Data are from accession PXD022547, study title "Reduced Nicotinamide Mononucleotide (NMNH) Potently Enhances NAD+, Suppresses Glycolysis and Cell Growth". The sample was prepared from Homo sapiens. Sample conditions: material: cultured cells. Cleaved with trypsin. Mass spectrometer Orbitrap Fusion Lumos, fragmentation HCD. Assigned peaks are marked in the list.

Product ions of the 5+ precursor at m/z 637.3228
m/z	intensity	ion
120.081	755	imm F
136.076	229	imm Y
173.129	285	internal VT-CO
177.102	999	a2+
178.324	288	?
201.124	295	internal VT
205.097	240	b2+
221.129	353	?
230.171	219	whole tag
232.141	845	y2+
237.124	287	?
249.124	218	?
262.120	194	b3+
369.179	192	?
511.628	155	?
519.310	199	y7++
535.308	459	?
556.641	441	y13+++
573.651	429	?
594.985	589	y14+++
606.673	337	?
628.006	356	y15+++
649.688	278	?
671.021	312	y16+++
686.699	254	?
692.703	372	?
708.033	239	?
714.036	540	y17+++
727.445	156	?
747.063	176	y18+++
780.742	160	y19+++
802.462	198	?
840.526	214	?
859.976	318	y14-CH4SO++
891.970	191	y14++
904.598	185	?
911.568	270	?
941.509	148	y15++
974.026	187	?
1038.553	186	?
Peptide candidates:
#1 GFGFVTYATVEEVDAAM(ox)NARPHK(tmt)VDGR: 0.90
Modifications: oxidation on M17 and a TMT 6/10/11-plex tag on K23
Bonds covered: 11 of 26